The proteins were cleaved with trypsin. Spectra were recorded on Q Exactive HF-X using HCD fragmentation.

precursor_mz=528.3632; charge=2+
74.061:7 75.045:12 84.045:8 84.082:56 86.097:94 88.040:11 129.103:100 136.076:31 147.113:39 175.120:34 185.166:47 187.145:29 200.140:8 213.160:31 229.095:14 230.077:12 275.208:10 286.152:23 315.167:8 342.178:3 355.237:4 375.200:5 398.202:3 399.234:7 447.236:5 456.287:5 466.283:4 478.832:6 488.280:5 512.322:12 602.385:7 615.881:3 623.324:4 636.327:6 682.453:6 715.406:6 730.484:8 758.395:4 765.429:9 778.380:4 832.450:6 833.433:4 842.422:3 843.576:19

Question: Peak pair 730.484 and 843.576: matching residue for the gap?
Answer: Measured gap 113.092 versus residue mass 113.084: a match to leucine or isoleucine (L/I).

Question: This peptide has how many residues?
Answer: A total of 9 residues.

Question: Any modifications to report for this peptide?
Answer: None.

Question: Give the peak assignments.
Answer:
147.113: y1 +K
275.208: y2 +K
602.385: y5 +DLV
730.484: y6 +K
843.576: y7 +L
478.832: y8++ +L
213.160: b2 +VL
682.453: b6
129.103: y1-H2O
185.166: a2
84.082: immonium K-NH3
86.097: immonium L/I
88.040: immonium D

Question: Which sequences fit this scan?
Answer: VLLKDLVKK
Conf.: secure, 99%

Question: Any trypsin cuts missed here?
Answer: Missed cleavage count: 2; located after K4 and K8.

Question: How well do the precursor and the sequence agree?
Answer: The theoretical value, m/z 528.3630, yields a relative error of +0.4 ppm.